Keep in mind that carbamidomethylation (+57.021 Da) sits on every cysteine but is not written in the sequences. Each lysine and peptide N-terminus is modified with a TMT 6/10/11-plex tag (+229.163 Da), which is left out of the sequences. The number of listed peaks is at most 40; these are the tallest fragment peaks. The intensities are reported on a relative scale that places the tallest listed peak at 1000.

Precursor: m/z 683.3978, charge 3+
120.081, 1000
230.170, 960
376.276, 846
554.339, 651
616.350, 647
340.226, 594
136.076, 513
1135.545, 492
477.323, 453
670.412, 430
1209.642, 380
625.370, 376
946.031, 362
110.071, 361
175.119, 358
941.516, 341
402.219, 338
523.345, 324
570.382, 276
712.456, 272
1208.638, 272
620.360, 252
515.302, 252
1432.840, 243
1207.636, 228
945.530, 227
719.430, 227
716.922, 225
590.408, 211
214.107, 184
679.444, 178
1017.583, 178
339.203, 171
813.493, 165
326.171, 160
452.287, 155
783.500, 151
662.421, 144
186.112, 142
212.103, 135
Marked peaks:
- 120.081: immonium F
- 175.119: y1
- 230.170: cleaved tag
- 326.171: internal PLD
- 340.226: y3^2+
- 402.219: b2
- 515.302: b3
- 554.339: y7^2+
- 616.350: b4
- 620.360: internal DFK
- 662.421: y3-NH3
- 679.444: y3
- 716.922: y10^2+
- 941.516: b7
- 1432.840: y10
Candidate peptides:
1. GDLTPLDSLIDFKR (0.90)
Calculated mass: 2047.1719 Da | Precursor mass error: -0.2 ppm | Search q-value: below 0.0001 | Order not fixed by the main ion series: G1-D2, P5-D7, S8-D11, F12-K13

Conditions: This sample is of Mus musculus origin. Sample conditions: strain: C57BL/6N; sex: male and female mixed in TMT set. Proteolysis was carried out with trypsin. MS/MS on Orbitrap Exploris 240, fragmentation by HCD.